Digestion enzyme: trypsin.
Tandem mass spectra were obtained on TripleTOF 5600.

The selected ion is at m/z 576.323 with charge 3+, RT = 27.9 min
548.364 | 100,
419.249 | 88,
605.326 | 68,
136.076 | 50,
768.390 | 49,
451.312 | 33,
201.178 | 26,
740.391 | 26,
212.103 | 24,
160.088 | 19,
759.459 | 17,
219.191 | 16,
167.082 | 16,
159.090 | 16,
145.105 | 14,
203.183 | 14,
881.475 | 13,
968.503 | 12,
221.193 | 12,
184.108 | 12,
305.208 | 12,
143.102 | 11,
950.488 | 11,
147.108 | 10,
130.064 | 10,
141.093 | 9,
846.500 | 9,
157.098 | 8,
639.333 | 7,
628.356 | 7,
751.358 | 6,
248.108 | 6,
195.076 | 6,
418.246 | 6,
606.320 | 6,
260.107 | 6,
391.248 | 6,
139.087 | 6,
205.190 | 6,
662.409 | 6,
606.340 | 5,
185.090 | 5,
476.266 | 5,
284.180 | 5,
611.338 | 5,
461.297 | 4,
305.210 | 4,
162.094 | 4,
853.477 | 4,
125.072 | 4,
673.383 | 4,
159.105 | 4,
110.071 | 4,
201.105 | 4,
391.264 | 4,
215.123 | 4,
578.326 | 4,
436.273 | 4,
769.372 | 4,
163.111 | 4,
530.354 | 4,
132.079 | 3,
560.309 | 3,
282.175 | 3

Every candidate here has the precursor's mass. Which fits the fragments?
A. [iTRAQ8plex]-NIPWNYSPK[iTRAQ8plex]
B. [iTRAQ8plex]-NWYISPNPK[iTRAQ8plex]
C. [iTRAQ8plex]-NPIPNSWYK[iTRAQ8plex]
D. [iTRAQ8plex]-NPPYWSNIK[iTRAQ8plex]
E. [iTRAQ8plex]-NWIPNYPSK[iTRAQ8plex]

B, that is, [iTRAQ8plex]-NWYISPNPK[iTRAQ8plex]. Count of matched b and y ions: 3 for A, 10 for B, 3 for C, 3 for D and 3 for E.

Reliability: very high, 99%
Fragment ions: 136.08: Y immonium; 159.09: W immonium; 185.09: int(SP); 305.21: whole tag; 419.25: b1; 451.31: y1; 530.35: y2-H2O; 548.36: y2; 605.33: b2; 662.41: y3; 740.39: a3; 751.36: b3-NH3; 759.46: y4; 768.39: b3; 846.50: y5; 853.48: a4; 881.48: b4; 950.49: b5-H2O; 968.50: b5